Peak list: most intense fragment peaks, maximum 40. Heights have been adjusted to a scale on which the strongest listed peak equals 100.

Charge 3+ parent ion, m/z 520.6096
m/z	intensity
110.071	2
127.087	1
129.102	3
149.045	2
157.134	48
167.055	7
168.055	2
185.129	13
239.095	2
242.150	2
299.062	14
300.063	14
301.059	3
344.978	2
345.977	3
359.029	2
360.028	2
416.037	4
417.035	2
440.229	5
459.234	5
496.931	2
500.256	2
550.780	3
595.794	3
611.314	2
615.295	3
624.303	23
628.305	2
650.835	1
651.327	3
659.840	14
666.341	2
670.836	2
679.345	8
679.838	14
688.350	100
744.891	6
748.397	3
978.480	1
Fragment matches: 129.102 (y1-H2O) | 157.134 (a2) | 185.129 (b2) | 242.150 (b3) | 440.229 (y11^3) | 459.234 (y12^3) | 496.931 (y13^3) | 611.314 (y10^2) | 650.835 (y11-H2O^2) | 651.327 (y11-NH3^2) | 659.840 (y11^2) | 679.345 (y12-H2O^2) | 679.838 (y12-NH3^2) | 688.350 (y12^2) | 744.891 (y13^2) | 748.397 (y6) | 978.480 (y8)
Hits:
1. ALGPSRTESTQREK (high, 90%)
Mods: none
Elemental formula: C63H110N22O24
Calculated mass: 1558.8063 Da
Matched intensity: 69%
Bonds covered: 6 of 13
From protein: Polyamine-modulated factor 1-binding protein 1 (PMFBP1, Q8TBY8)
Position in protein: 959-972
Measured neutral mass: 1558.807 Da

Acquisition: Taxon: Homo sapiens. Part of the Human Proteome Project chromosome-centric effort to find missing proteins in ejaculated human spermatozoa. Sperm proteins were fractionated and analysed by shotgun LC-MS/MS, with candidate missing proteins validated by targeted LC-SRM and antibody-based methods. Sample conditions: material: ejaculated spermatozoa. Protein digestion was performed with trypsin. The peptide ions were fragmented by HCD.